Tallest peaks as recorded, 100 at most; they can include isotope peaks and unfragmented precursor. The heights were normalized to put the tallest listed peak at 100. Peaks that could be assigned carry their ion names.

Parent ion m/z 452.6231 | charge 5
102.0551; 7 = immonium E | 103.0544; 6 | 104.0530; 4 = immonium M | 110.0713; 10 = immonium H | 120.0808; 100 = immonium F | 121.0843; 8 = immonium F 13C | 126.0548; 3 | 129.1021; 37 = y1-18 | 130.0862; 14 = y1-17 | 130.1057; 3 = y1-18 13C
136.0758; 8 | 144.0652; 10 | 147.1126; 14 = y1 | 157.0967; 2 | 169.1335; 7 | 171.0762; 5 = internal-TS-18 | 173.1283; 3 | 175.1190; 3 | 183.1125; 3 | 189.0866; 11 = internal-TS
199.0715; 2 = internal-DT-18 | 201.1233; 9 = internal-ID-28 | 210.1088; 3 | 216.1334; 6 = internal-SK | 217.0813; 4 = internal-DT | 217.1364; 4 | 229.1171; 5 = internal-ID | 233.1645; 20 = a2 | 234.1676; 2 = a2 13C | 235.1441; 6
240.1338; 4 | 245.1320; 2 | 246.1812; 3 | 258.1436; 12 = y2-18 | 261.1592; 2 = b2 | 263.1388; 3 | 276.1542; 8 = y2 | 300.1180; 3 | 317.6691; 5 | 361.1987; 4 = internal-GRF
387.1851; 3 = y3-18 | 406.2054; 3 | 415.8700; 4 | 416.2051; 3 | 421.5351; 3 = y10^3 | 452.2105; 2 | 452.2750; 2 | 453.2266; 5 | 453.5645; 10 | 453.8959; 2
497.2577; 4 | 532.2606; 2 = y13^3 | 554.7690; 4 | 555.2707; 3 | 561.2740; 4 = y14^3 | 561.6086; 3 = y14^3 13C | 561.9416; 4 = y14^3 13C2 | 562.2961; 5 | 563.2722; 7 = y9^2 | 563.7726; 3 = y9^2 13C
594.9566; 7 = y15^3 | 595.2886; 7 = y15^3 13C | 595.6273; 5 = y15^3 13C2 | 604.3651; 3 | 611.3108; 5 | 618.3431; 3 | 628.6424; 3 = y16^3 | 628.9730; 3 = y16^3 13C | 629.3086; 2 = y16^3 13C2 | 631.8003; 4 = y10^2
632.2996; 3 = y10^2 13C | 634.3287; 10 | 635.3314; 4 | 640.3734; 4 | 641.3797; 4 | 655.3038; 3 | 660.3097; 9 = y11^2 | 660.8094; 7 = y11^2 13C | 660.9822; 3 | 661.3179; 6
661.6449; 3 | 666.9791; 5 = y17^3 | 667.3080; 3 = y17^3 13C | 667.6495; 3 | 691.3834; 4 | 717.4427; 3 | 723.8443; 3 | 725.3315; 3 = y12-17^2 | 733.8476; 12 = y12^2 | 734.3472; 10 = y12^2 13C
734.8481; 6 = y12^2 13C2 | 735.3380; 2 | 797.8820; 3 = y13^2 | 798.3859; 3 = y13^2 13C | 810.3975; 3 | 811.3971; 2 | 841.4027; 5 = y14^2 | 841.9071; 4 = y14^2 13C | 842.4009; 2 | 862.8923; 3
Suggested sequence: FIDTTSKFGHGRFQTMEEK
Posterior probability: 0.99
Modified residues: none; Chemical formula: C100H151N27O31S; Calculated mass: 2258.0790 Da; Precursor mass error: +0.1 ppm; Taxon: Homo sapiens; Measured neutral mass: 2258.079 Da; Residues the ladder does not order: F1-I2, G11-E17

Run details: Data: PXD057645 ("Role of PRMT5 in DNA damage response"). Source organism: Homo sapiens. enzyme=trypsin. Mass spectrometer: Orbitrap Exploris 240. Fragmentation method: HCD.